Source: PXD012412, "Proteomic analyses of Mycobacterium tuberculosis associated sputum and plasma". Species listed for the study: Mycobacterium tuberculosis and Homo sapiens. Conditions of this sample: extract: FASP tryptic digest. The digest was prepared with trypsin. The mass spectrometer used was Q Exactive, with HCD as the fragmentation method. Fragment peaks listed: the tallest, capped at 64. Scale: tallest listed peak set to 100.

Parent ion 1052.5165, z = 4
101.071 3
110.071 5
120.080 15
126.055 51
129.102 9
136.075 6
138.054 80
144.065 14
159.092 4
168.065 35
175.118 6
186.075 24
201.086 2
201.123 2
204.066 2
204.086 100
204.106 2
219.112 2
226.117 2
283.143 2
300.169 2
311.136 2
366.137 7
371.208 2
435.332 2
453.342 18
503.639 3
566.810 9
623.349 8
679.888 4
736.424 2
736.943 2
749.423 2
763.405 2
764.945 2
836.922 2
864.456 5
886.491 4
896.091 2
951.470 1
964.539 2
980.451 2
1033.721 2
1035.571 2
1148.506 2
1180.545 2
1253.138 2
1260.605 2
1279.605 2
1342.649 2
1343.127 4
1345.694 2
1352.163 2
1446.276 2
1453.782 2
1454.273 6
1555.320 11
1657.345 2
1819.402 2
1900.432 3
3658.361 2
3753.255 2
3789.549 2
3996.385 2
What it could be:
#1 LSLHRPALEDLLLGSEAN[Glycan:HexNAc4Hex3]LTCTLTGLR as its M+2 isotope, 0.90
Modifications: an N-glycan of composition HexNAc4Hex3 on N18
Calculated monoisotopic mass: 4204.0455 Da
Intensity explained: 64%
Bond coverage: 9 of 26
Precursor neutral mass: 4206.037 Da (M+2 peak)
Order taken from the database: L1-S2, L3-D10, S15-L19, C21-L26
Fragment annotation: oxonium HexNAc 204.086, oxonium HexNAc fragment 138.054, oxonium HexNAc-2H2O 168.065, oxonium HexNAc-H2O 186.075, oxonium HexNAc fragment 144.065, Y1(2+) 1555.320, b10(2+) 566.810, b11(2+) 623.349, oxonium HexHexNAc 366.137, Y0(2+)+i 1454.273, y1 175.118, imm H 110.071, y8 864.456, b12(2+) 679.888, b13(2+) 736.424, b2 201.123, b14(2+) 764.945, Y0(2+) 1453.782, y7 763.405, int. EA 201.086